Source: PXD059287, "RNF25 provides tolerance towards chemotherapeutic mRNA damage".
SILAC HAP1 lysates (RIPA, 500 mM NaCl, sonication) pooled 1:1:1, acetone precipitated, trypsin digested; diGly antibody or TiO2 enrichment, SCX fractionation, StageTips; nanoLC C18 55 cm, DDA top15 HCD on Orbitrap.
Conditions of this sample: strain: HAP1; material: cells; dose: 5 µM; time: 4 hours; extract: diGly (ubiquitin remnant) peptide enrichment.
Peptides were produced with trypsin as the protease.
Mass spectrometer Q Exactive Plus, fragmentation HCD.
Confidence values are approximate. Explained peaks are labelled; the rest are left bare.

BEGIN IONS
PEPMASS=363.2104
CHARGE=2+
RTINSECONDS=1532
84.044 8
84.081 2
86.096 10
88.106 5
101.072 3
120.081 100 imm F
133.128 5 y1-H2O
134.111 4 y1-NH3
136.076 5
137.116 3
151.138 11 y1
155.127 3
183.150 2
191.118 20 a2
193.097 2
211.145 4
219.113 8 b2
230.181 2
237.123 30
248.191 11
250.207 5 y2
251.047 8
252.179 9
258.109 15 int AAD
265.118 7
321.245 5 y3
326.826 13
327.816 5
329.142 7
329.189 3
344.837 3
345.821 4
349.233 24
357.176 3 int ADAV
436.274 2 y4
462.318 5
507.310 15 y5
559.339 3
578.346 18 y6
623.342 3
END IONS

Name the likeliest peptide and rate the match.
FAADAVK[+4.0251] - very strong